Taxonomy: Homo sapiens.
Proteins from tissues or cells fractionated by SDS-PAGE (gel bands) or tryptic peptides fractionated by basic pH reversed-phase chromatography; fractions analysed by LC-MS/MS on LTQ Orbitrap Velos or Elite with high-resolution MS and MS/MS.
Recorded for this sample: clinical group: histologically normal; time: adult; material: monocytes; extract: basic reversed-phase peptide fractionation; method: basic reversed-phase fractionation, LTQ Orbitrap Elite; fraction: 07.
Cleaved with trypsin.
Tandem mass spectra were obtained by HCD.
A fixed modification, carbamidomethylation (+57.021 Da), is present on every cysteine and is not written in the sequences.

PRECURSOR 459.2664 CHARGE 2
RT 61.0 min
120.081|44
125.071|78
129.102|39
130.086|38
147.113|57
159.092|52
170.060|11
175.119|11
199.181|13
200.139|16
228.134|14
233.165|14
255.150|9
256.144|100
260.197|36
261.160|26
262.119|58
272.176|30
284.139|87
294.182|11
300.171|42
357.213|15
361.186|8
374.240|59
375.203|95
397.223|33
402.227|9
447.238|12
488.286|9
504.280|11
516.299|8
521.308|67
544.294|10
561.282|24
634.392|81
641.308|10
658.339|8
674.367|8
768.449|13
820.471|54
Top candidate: PWLFNIK
Estimated probability: 99%
Mods: none
Error: +1.3 ppm
Taxon: Homo sapiens
Fragment matches:
120.081|44 imm F
125.071|78 none
129.102|39 y1-H2O
130.086|38 y1-NH3
147.113|57 y1
159.092|52 imm W
170.060|11 none
175.119|11 none
199.181|13 none
200.139|16 NI-CO internal
228.134|14 NI internal
233.165|14 none
255.150|9 none
256.144|100 a2
260.197|36 y2
261.160|26 y4^2
262.119|58 FN internal
272.176|30 WL-CO internal
284.139|87 b2
294.182|11 none
300.171|42 WL internal
357.213|15 y3-NH3
361.186|8 none
374.240|59 y3
375.203|95 LFN internal
397.223|33 b3
402.227|9 y6-NH3^2
447.238|12 WLF internal
488.286|9 LFNI internal
504.280|11 y4-NH3
516.299|8 a4
521.308|67 y4
544.294|10 b4
561.282|24 WLFN internal
634.392|81 y5
641.308|10 b5-NH3
658.339|8 b5
674.367|8 none
768.449|13 none
820.471|54 y6